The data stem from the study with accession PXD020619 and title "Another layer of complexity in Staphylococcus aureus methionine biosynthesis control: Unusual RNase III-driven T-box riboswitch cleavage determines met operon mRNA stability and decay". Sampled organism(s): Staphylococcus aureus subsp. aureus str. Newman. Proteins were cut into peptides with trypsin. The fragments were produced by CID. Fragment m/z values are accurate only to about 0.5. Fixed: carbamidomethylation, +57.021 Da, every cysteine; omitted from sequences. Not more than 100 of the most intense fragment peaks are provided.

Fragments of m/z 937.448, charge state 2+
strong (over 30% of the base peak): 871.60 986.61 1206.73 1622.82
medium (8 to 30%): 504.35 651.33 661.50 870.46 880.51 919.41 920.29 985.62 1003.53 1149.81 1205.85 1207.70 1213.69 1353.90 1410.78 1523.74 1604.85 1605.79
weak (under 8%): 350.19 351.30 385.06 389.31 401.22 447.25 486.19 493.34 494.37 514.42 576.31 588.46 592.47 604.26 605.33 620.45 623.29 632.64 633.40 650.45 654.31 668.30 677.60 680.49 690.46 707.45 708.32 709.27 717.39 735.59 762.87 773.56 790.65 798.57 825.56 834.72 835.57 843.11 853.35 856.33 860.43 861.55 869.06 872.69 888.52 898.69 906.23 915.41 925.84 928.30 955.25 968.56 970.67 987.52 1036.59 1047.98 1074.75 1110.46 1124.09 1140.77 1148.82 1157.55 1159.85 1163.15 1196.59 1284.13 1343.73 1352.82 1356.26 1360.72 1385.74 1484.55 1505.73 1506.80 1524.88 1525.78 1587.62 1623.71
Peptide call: YGENGFGYDPIFYVPK(+8) [99%]
Formula: C85[13C]6H120N16[15N]2O25
Backbone bonds with an ion: 11 of 15
Species: Staphylococcus aureus
Precursor neutral mass: 1872.881 Da
Stretches of unproven order: Y1-E3, P10-I11, P15-K16
Fragment matches: 351.30 -> y3 +VPK(+8) | 514.42 -> y4 +Y | 661.50 -> y5 +F | 871.60 -> y7 +PI | 986.61 -> y8 +D | 1149.81 -> y9 +Y | 1206.73 -> y10 +G | 1353.90 -> y11 +F | 1410.78 -> y12 +G | 350.19 -> b3 +YGE | 668.30 -> b6 +NGF | 888.52 -> b8 +GY | 1003.53 -> b9 +D | 1213.69 -> b11 +PI | 1360.72 -> b12 +F | 1523.74 -> b13 +Y | 1622.82 -> b14 +V | 968.56 -> y8-H2O | 447.25 -> b4-NH3 | 504.35 -> b5-NH3 | 650.45 -> b6-H2O | 651.33 -> b6-NH3 | 707.45 -> b7-H2O | 870.46 -> b8-H2O | 985.62 -> b9-H2O | 1196.59 -> b11-NH3 | 1343.73 -> b12-NH3 | 1505.73 -> b13-H2O | 1604.85 -> b14-H2O | 1605.79 -> b14-NH3 | 493.34 -> a5 | 872.69 -> y7 isotope | 987.52 -> y8 isotope | 1207.70 -> y10 isotope | 1623.71 -> b14 isotope